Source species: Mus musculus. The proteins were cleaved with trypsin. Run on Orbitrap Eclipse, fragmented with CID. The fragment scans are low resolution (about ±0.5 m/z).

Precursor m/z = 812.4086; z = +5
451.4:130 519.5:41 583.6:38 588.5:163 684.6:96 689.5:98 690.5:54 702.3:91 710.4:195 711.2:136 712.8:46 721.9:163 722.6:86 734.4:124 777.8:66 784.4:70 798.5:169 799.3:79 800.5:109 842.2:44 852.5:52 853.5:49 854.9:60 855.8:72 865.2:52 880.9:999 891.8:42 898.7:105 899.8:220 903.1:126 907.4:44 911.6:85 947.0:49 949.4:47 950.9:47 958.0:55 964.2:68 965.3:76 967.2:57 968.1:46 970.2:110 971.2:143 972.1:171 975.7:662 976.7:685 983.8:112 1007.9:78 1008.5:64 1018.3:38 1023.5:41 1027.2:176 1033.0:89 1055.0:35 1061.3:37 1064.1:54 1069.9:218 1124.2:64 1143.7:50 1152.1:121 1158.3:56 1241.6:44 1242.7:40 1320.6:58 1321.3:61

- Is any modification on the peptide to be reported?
  Yes, this peptide carries a TMTpro tag on the N-terminus and a TMTpro tag on K33.

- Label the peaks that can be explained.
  [(451.4, "y1"), (588.5, "y2"), (684.6, "b11 2+"), (689.5, "y3"), (690.5, "y3 13C"), (710.4, "y11 2+"), (721.9, "b18 3+"), (798.5, "b13 2+"), (852.5, "y4"), (880.9, "b22 3+"), (899.8, "b23 3+ or y14 2+"), (911.6, "b15 2+"), (947.0, "b16 2+"), (970.2, "b26 3+"), (1069.9, "b29 3+")]

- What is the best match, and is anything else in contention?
  [+304.2071]-SREESSGEGSGVEILANRPYTDGPGGNGQYTHK[+304.2071] [99%]

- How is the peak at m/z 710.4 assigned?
  Assignment for m/z 710.4: y11 2+, i.e. the last 11 residues (GPGGNGQYTHK), charge 2+.